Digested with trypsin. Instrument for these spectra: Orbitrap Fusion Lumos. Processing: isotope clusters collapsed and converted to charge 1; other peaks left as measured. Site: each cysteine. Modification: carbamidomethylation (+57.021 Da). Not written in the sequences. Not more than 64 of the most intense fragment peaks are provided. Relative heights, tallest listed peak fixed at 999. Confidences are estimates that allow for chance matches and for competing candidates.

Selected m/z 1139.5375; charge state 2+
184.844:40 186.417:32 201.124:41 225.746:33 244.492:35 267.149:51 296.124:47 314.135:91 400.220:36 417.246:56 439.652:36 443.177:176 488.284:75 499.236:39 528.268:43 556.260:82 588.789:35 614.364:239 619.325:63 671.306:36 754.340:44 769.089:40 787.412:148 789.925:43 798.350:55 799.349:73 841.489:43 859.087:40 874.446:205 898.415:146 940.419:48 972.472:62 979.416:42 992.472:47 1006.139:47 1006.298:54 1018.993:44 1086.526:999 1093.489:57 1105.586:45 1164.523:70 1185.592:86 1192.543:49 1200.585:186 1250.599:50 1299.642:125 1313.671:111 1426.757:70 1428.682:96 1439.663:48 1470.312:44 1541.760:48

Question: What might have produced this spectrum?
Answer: FFPTDELENVPDSPAMAQAAK
Match probability: 99%

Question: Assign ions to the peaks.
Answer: 1086.526 (y11) | 874.446 (y9) | 443.177 (int(PTDE)) | 787.412 (y8) | 1299.642 (y13) | 1428.682 (y14) | 314.135 (int(PTD)) | 1185.592 (y12) | 556.260 (int(PTDEL)) | 488.284 (y5) | 619.325 (y6) | 1093.489 (b9) | 417.246 (y4) | 267.149 (a2) | 1192.543 (b10) | 1541.760 (y15) | 296.124 (int(PTD-H2O)) | 992.472 (y19++) | 201.124 (y2-NH3) | 499.236 (int(PAMAQ)) | 400.220 (y4-NH3)